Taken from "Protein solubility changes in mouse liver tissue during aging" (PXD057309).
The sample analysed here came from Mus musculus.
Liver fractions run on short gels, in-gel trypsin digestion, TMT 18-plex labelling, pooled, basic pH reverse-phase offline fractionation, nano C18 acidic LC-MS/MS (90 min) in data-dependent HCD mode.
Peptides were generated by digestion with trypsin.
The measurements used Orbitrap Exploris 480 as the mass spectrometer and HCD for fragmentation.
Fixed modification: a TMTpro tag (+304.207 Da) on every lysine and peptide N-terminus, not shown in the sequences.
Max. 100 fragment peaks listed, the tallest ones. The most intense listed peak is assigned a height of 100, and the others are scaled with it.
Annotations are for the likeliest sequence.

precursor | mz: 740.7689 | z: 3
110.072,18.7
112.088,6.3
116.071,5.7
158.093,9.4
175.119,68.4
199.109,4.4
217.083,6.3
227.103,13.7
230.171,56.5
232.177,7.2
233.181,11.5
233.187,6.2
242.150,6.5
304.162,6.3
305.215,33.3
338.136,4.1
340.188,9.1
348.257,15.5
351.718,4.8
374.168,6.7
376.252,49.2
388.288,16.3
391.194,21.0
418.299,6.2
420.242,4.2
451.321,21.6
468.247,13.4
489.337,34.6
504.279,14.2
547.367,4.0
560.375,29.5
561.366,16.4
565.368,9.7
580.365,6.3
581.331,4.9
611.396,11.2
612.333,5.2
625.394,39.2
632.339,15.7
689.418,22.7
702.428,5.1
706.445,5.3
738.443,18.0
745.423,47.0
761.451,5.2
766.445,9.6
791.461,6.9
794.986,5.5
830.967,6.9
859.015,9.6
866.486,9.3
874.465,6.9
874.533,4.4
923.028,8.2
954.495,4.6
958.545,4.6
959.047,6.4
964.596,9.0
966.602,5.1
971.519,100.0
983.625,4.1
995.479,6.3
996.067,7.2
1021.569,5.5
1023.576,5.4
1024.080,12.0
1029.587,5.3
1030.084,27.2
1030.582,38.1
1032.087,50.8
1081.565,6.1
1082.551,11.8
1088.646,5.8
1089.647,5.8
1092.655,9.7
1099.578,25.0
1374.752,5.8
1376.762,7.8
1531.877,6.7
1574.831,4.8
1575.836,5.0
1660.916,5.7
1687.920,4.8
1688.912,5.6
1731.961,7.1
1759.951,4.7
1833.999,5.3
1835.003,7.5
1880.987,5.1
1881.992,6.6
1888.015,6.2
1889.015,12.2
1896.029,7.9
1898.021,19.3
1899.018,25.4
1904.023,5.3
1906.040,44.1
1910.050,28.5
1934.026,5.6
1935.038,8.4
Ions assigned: 175.119 y1 +R; 304.162 y2 +E; 391.194 y3 +S; 504.279 y4 +I; 632.339 y5 +Q; 745.423 y6 +L; 874.465 y7 +E; 971.519 y8 +P; 1099.578 y9 +Q; 1531.877 y10 +K; 766.445 y10++; 1660.916 y11 +E; 830.967 y11++; 1731.961 y12 +A; 866.486 y12++; 923.028 y13++ +L; 376.252 b1 +A; 489.337 b2 +L; 560.375 b3 +A; 689.418 b4 +E; 561.366 b5++ +K; 625.394 b6++ +Q; 738.443 b8++ +PE; 794.986 b9++ +L; 859.015 b10++ +Q; 158.093 y1-NH3; 374.168 y3-NH3; 954.495 y8-NH3; 1081.565 y9-H2O; 1082.551 y9-NH3; 348.257 a1; 199.109 internal PE-CO; 217.083 internal SE; 227.103 internal PE; 242.150 internal LQ; 340.188 internal PEL; 468.247 internal QPEL; 581.331 internal PELQI; 761.451 internal AEKQ; 112.088 imm R-NH3; 305.215 intact tag
Peptide call: ALAEKQPELQISER
Assignment confidence: almost certain
Close rivals: n/a
Modifications: only the fixed ones | Molecular formula: C85[13C]14H168N22[15N]4O30 | Theoretical neutral mass: 2219.2771 Da | Share of listed intensity explained: 53% | Protein match: Deoxynucleoside triphosphate triphosphohydrolase SAMHD1 (Samhd1, Q60710) | Protein's organism: Mus musculus | Measured neutral mass: 2219.285 Da